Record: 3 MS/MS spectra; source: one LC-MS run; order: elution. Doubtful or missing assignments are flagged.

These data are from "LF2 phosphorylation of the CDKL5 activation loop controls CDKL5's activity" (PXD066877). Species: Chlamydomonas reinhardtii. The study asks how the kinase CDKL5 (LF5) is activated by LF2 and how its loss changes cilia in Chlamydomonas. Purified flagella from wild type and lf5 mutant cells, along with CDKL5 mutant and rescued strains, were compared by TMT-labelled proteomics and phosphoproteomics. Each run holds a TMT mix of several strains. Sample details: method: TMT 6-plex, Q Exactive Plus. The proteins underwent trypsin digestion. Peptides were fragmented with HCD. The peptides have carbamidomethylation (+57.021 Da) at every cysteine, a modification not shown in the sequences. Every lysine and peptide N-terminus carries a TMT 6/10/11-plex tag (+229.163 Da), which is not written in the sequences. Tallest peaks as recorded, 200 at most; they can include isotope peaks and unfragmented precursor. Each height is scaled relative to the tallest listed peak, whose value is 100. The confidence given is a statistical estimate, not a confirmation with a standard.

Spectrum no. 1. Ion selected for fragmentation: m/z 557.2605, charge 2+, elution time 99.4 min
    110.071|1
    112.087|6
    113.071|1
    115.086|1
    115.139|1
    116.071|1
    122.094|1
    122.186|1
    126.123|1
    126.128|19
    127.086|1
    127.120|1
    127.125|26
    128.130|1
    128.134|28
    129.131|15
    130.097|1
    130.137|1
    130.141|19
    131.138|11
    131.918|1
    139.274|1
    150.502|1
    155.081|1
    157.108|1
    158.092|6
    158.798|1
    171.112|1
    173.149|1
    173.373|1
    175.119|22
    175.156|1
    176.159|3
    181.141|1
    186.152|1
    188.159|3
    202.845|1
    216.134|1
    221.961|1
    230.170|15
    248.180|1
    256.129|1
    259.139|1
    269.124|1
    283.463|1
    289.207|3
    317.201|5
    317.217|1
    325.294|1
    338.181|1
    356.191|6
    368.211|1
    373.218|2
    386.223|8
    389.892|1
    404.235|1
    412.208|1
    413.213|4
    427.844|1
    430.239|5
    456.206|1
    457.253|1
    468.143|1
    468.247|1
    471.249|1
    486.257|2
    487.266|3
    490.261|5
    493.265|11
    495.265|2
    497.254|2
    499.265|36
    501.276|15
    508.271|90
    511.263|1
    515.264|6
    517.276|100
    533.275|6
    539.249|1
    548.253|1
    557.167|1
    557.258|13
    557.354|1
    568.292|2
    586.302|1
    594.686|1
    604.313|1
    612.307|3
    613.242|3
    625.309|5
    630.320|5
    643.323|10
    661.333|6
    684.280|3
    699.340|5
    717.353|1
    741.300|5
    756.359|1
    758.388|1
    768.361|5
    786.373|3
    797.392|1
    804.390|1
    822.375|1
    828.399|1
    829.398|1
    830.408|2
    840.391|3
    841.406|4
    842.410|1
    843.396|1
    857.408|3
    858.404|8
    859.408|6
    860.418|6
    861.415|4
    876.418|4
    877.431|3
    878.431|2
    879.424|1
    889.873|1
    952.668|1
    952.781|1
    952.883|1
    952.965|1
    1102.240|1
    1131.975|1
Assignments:
* 175.12 = y1
* 373.22 = y3
* 430.24 = y4
* 501.28 = y5
* 630.32 = y6
* 317.20 = b1
* 613.24 = b3
* 684.28 = b4
* 741.30 = b5
* 157.11 = y1-18
* 158.09 = y1-17
* 259.14 = y2-17
* 356.19 = y3-17
* 413.21 = y4-17
* 612.31 = y6-18
* 699.34 = y7-98
* 386.22 = b2-98
* 515.26 = b3-98
* 586.30 = b4-98
* 643.32 = b5-98
* 289.21 = a1
* 456.21 = a2
* 508.27 = precursor-98^2
* 548.25 = precursor-18^2
* 557.26 = precursor^2
* 127.09 = internal GP-28
* 155.08 = internal GP
* 256.13 = internal GPT
* 112.09 = R-17 immonium
* 230.17 = intact tag
* 126.12 = reporter
* 126.13 = reporter
* 127.12 = reporter
* 127.13 = reporter
* 128.13 = reporter
* 128.13 = reporter
* 129.13 = reporter
* 130.14 = reporter
* 130.14 = reporter
* 131.14 = reporter
Likeliest peptide: SS[Phospho]EAGPTR
Match confidence: 98%
Precursor mass error: -0.1 ppm
Source protein: Uncharacterized protein (CHLRE_14g612250v5, A0A2K3CXB9)

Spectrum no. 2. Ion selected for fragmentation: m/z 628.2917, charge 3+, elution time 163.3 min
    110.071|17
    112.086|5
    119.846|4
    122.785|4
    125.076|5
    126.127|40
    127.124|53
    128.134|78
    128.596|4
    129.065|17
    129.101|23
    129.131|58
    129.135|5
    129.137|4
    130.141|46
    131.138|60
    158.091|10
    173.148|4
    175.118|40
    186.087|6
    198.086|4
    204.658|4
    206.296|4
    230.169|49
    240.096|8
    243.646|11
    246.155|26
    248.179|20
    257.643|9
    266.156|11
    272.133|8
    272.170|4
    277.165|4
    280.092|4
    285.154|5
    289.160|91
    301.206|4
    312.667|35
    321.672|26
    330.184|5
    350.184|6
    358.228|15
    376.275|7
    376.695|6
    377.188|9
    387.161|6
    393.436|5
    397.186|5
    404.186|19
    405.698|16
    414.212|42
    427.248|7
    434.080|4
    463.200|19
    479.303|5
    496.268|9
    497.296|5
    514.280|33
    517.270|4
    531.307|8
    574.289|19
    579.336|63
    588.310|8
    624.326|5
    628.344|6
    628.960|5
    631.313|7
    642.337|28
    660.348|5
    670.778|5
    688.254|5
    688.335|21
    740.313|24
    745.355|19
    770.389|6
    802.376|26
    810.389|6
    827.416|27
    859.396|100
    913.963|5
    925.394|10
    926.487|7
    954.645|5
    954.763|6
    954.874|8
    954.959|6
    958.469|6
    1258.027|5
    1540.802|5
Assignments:
* 175.12 = y1
* 289.16 = y3
* 404.19 = y4
* 517.27 = y5
* 574.29 = y6
* 631.31 = y7
* 688.34 = y8
* 745.36 = y9
* 802.38 = y10
* 859.40 = y11
* 958.47 = y12
* 301.21 = b1
* 358.23 = b2
* 740.31 = b5
* 925.39 = b7
* 158.09 = y1-17
* 272.13 = y3-17
* 387.16 = y4-17
* 427.25 = b3-98
* 514.28 = b4-98
* 642.34 = b5-98
* 770.39 = b6-98
* 827.42 = b7-98
* 926.49 = b8-98
* 186.09 = internal QG
* 285.15 = internal QGV
* 112.09 = R-17 immonium
* 230.17 = intact tag
* 126.13 = reporter
* 127.12 = reporter
* 128.13 = reporter
* 129.13 = reporter
* 129.14 = reporter
* 129.14 = reporter
* 130.14 = reporter
* 131.14 = reporter
Likeliest peptide: AGS[Phospho]SQQGVGGGGGGLDGGR
Match confidence: 75%
Close rivals: AGSS[Phospho]QQGVGGGGGGLDGGR, probability 25%
The site of the modification is ambiguous.
Source protein: Uncharacterized protein (CHLRE_14g618776v5, A0A2K3CXV9)

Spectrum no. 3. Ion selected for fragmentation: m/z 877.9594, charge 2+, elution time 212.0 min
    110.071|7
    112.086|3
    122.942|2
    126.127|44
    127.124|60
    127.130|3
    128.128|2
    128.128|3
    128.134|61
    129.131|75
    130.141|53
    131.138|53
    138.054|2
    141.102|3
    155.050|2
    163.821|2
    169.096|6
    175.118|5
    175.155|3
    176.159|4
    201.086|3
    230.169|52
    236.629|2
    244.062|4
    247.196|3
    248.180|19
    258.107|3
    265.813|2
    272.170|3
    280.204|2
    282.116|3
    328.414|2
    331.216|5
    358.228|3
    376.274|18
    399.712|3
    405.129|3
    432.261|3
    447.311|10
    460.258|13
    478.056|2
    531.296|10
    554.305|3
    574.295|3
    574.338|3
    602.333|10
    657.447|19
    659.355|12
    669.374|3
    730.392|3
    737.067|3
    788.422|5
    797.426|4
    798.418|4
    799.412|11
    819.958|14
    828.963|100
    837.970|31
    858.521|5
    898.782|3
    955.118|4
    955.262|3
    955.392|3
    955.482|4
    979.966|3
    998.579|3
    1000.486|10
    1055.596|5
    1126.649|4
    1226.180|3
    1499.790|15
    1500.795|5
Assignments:
* 376.27 = y1
* 447.31 = y2
* 657.45 = y4
* 858.52 = y7
* 331.22 = b1
* 460.26 = b2
* 531.30 = b3
* 602.33 = b4
* 659.36 = b5
* 730.39 = b6
* 998.58 = y9-98
* 1055.60 = y10-98
* 799.41 = b7-98
* 1000.49 = b10-98
* 432.26 = a2
* 574.34 = a4
* 828.96 = precursor-98^2
* 201.09 = internal EA
* 230.17 = intact tag
* 126.13 = reporter
* 127.12 = reporter
* 127.13 = reporter
* 128.13 = reporter
* 128.13 = reporter
* 128.13 = reporter
* 129.13 = reporter
* 130.14 = reporter
* 131.14 = reporter
Likeliest peptide: TEAAGAS[Phospho]GGSPLAK
Match confidence: 95%
Precursor mass error: +1.4 ppm
Source protein: Uncharacterized protein (CHLRE_10g458600v5, A0A2K3DBQ1)